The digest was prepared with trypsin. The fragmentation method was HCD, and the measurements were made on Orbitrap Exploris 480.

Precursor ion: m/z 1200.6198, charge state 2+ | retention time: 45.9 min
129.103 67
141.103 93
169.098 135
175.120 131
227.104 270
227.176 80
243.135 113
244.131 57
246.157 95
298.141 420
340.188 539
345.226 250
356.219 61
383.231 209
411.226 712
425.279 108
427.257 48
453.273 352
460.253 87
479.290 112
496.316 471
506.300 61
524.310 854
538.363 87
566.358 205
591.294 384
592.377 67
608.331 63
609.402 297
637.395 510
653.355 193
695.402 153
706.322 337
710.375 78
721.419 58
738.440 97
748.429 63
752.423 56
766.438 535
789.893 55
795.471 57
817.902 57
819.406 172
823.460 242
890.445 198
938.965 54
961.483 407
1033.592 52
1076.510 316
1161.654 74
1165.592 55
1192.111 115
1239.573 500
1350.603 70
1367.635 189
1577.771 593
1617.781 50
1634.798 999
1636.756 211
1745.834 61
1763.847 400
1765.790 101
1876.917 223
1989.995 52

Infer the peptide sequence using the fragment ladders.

With a charge of 2+, the precursor at m/z 1200.6198 amounts to 2399.225 Da as a neutral molecule.

In the y series, reading runs from the C-terminus and begins at water plus a proton (19.018):
y1 175.120: +156.102 = R
y2 246.157: +71.037 = A
y3 345.226: +99.069 = V
y4 460.253: +115.027 = D
y5 591.294: +131.041 = M
y6 706.322: +115.028 = D
y7 819.406: +113.084 = L/I
y8 890.445: +71.039 = A
y9 961.483: +71.038 = A
y10 1076.510: +115.027 = D
y11 1239.573: +163.063 = Y
y12 1367.635: +128.062 = Q
y14 1577.771: +210.136 = tentatively L/I + P, order unknown
y15 1634.798: +57.027 = G
y16 1763.847: +129.049 = E
y17 1876.917: +113.070 = L/I
y18 1989.995: +113.078 = L/I
Taking the last y ion from MH+ leaves 410.24 = a stretch that the mass alone does not identify

The b series is read from the N-terminus and starts from a proton (1.007):
b2 169.098: +168.091 = tentatively A + P, order unknown
b3 298.141: +129.043 = E
b4 411.226: +113.085 = L/I
b5 524.310: +113.084 = L/I
b6 637.395: +113.085 = L/I
b7 766.438: +129.043 = E
b8 823.460: +57.022 = G
b10 1033.592: +210.132 = tentatively L/I + P, order unknown
b11 1161.654: +128.062 = Q

Reading, N- to C-terminus: <168.091>ELLLEG<210.132>QYDAALDMDVAR (unresolved stretches are given as masses). L is written for L/I.

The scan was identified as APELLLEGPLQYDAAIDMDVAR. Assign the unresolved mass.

168.091: AP, 168.090 by calculation
210.132: PL, 210.137 by calculation
Calculated mass 2399.204 Da; observed 2399.225 Da.

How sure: almost certain, 99%
What each peak is:
  141.103 a2+
  169.098 b2+
  175.120 y1+
  227.104 internal PE
  227.176 internal LL
  243.135 internal EL
  246.157 y2+
  298.141 b3+
  340.188 internal PEL
  345.226 y3+
  356.219 internal ELL
  383.231 a4+
  411.226 b4+
  453.273 internal PELL
  460.253 y4+
  496.316 a5+
  506.300 b5-H2O+
  524.310 b5+
  566.358 internal PELLL
  591.294 y5+
  609.402 a6+
  637.395 b6+
  695.402 internal PELLLE
  706.322 y6+
  738.440 a7+
  748.429 b7-H2O+
  766.438 b7+
  817.902 y15++
  819.406 y7+
  823.460 b8+
  890.445 y8+
  938.965 y17++
  961.483 y9+
  1033.592 b10+
  1076.510 y10+
  1161.654 b11+
  1192.111 precursor-NH3++
  1239.573 y11+
  1350.603 y12-NH3+
  1367.635 y12+
  1577.771 y14+
  1634.798 y15+
  1745.834 y16-H2O+
  1763.847 y16+
  1876.917 y17+
  1989.995 y18+